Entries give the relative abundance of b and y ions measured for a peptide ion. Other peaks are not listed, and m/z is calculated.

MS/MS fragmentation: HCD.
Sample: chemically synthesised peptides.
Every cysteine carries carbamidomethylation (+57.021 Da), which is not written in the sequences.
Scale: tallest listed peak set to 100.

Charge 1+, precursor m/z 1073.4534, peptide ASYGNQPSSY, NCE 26
1002.416:1.0 (y9)
915.384:15.0 (y8)
892.380:7.0 (b9)
805.348:6.0 (b8)
752.321:7.0 (y7)
718.315:5.0 (b7)
695.299:3.0 (y6)
621.263:98.0 (b6)
581.257:18.0 (y5)
493.204:17.0 (b5)
453.198:100.0 (y4)
379.161:5.0 (b4)
356.145:4.0 (y3)
322.140:2.0 (b3)
269.113:4.0 (y2)
182.081:1.0 (y1)

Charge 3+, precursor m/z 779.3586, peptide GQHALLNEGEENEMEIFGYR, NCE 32
1416.610:10.0 (y11)
1287.567:16.0 (y10)
1178.544:12.0 (b11)
1158.525:34.0 (y9)
1049.501:24.0 (b10)
1044.482:45.0 (y8)
920.458:22.0 (b9)
915.439:98.0 (y7)
863.437:18.0 (b8)
784.399:83.0 (y6)
734.394:22.0 (b7)
711.318:13.0 (b13²⁺)
655.356:61.0 (y5)
620.352:44.0 (b6)
542.272:100.0 (y4)
525.254:14.0 (b10²⁺)
507.267:41.0 (b5)
395.204:67.0 (y3)
394.183:39.0 (b4)
338.182:11.0 (y2)
323.146:14.0 (b3)
175.119:44.0 (y1)

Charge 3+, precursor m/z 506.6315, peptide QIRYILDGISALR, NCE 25
959.531:21.0 (b8)
902.509:5.0 (b7)
844.489:6.0 (y8)
787.482:8.0 (b6)
731.405:37.0 (y7)
695.414:2.0 (y12²⁺)
674.398:24.0 (b5)
638.872:5.0 (y11²⁺)
616.378:27.0 (y6)
580.327:1.0 (b10²⁺)
561.314:6.0 (b4)
559.356:8.0 (y5)
480.269:8.0 (b8²⁺)
451.758:3.0 (b7²⁺)
446.272:100.0 (y4)
422.748:1.0 (y8²⁺)
394.245:3.0 (b6²⁺)
366.206:1.0 (y7²⁺)
359.240:11.0 (y3)
337.703:6.0 (b5²⁺)
288.203:5.0 (y2)
281.161:1.0 (b4²⁺)
280.182:3.0 (y5²⁺)
223.640:4.0 (y4²⁺)
175.119:3.0 (y1)

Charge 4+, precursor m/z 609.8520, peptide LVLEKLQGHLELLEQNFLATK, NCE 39
1486.899:1.0 (b13)
1373.815:4.0 (b12)
1260.731:6.0 (b11)
1176.662:1.0 (y10)
1131.688:4.0 (b10)
1063.578:3.0 (y9)
1018.604:11.0 (b9)
950.494:6.0 (y8)
929.525:1.0 (b16²⁺)
881.545:4.0 (b8)
872.504:2.0 (b15²⁺)
824.524:6.0 (b7)
821.452:14.0 (y7)
808.475:8.0 (b14²⁺)
743.953:8.0 (b13²⁺)
696.465:8.0 (b6)
693.393:43.0 (y6)
687.411:35.0 (b12²⁺)
630.869:91.0 (b11²⁺)
583.381:5.0 (b5)
579.350:38.0 (y5)
566.348:17.0 (b10²⁺)
509.806:37.0 (b9²⁺)
496.305:11.0 (b13³⁺)
455.286:10.0 (b4)
432.282:64.0 (y4)
326.244:17.0 (b3)
319.198:82.0 (y3)
248.160:70.0 (y2)
213.160:100.0 (b2)
147.113:40.0 (y1)

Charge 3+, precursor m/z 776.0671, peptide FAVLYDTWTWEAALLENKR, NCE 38
1732.865:2.0 (y14)
1617.838:3.0 (y13)
1516.791:7.0 (y12)
1330.711:39.0 (y11)
1229.664:42.0 (y10)
1043.584:45.0 (y9)
948.468:1.0 (y15²⁺)
914.542:48.0 (y8)
866.936:2.0 (y14²⁺)
843.505:28.0 (y7)
809.423:2.0 (y13²⁺)
772.468:21.0 (y6)
758.899:2.0 (y12²⁺)
665.859:2.0 (y11²⁺)
659.383:23.0 (y5)
615.336:4.0 (y10²⁺)
546.299:16.0 (y4)
431.265:2.0 (b4)
417.257:16.0 (y3)
386.737:1.0 (y6²⁺)
318.181:29.0 (b3)
303.214:5.0 (y2)
219.113:100.0 (b2)
175.119:18.0 (y1)

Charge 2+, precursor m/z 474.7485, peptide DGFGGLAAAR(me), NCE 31
776.441:4.0 (y8)
629.373:100.0 (y7)
572.352:33.0 (y6)
515.330:12.0 (y5)
434.167:2.0 (b5)
402.246:39.0 (y4)
388.724:1.0 (y8²⁺)
377.146:2.0 (b4)
331.209:11.0 (y3)
320.124:4.0 (b3)
260.172:4.0 (y2)
189.135:9.0 (y1)
173.056:5.0 (b2)

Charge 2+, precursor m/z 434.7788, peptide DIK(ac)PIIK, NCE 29
640.439:100.0 (y5)
609.361:2.0 (b5)
470.334:79.0 (y4)
399.224:23.0 (b3)
377.265:8.0 (y6²⁺)
373.281:7.0 (y3)
320.723:23.0 (y5²⁺)
260.197:41.0 (y2)
229.118:17.0 (b2)
147.113:20.0 (y1)

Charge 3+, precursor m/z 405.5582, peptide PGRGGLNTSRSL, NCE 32
904.485:3.0 (y9)
677.358:39.0 (y6)
652.353:31.0 (b7)
563.315:100.0 (y5)
559.307:92.0 (y11²⁺)
542.286:8.0 (b11²⁺)
538.310:65.0 (b6)
530.797:3.0 (y10²⁺)
498.770:3.0 (b10²⁺)
462.267:89.0 (y4)
425.226:39.0 (b5)
377.204:2.0 (b8²⁺)
375.235:16.0 (y3)
368.204:8.0 (b4)
326.680:22.0 (b7²⁺)
311.183:5.0 (b3)
282.161:4.0 (y5²⁺)
269.658:16.0 (b6²⁺)
219.134:7.0 (y2)
213.116:9.0 (b5²⁺)
155.081:2.0 (b2)
132.102:5.0 (y1)

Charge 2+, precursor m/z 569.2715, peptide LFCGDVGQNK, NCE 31
1024.452:13.0 (y9)
877.383:100.0 (y8)
717.353:57.0 (y7)
660.331:10.0 (y6)
593.239:2.0 (b5)
545.304:29.0 (y5)
512.729:14.0 (y9²⁺)
446.236:29.0 (y4)
421.190:7.0 (b3)
389.214:4.0 (y3)
261.156:36.0 (y2)
147.113:6.0 (y1)

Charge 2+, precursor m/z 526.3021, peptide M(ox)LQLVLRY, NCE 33
904.561:15.0 (y7)
791.477:100.0 (y6)
663.419:67.0 (y5)
601.338:4.0 (b5)
550.335:44.0 (y4)
502.269:6.0 (b4)
451.266:32.0 (y3)
389.185:25.0 (b3)
338.182:15.0 (y2)
261.127:23.0 (b2)
182.081:82.0 (y1)

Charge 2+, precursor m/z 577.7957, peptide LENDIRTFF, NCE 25
1041.500:19.0 (y8)
989.505:12.0 (b8)
912.457:100.0 (y7)
842.437:11.0 (b7)
798.414:14.0 (y6)
741.389:5.0 (b6)
683.388:19.0 (y5)
570.303:15.0 (y4)
521.254:5.0 (y8²⁺)
495.256:9.0 (b8²⁺)
472.204:7.0 (b4)
456.732:4.0 (y7²⁺)
421.722:3.0 (b7²⁺)
414.202:3.0 (y3)
357.177:5.0 (b3)
313.155:9.0 (y2)
243.134:49.0 (b2)
166.086:19.0 (y1)

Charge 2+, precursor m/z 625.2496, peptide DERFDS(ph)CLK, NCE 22
1103.386:19.0 (b8)
1005.422:14.0 (y7)
849.321:4.0 (y6)
663.273:22.0 (b5)
587.226:17.0 (y4)
567.736:100.0 (y8²⁺)
503.215:15.0 (y7²⁺)
420.228:10.0 (y3)
401.178:6.0 (b3)
260.197:4.0 (y2)
147.113:20.0 (y1)

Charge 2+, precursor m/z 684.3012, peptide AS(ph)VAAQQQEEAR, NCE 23
1193.483:3.0 (b11)
1129.560:4.0 (y10)
1030.491:62.0 (y9)
993.404:4.0 (b9)
959.454:100.0 (y8)
888.417:94.0 (y7)
864.361:4.0 (b8)
760.358:74.0 (y6)
736.303:6.0 (b7)
648.783:7.0 (y11²⁺)
632.300:49.0 (y5)
608.244:5.0 (b6)
565.283:26.0 (y10²⁺)
515.749:15.0 (y9²⁺)
504.241:23.0 (y4)
480.231:9.0 (y8²⁺)
480.185:8.0 (b5)
444.712:5.0 (y7²⁺)
409.148:32.0 (b4)
375.199:21.0 (y3)
338.111:11.0 (b3)
246.156:23.0 (y2)
239.043:4.0 (b2)
175.119:17.0 (y1)

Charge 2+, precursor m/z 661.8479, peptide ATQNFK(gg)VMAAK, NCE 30
1150.604:26.0 (y9)
1034.509:10.0 (b8)
1022.545:100.0 (y8)
908.502:56.0 (y7)
903.468:7.0 (b7)
804.400:6.0 (b6)
761.434:56.0 (y6)
626.329:21.0 (y10²⁺)
575.805:17.0 (y9²⁺)
562.262:18.0 (b5)
519.296:58.0 (y5)
511.776:6.0 (y8²⁺)
454.755:6.0 (y7²⁺)
420.228:53.0 (y4)
415.194:17.0 (b4)
301.151:7.0 (b3)
289.187:44.0 (y3)
218.150:40.0 (y2)
173.092:22.0 (b2)
147.113:38.0 (y1)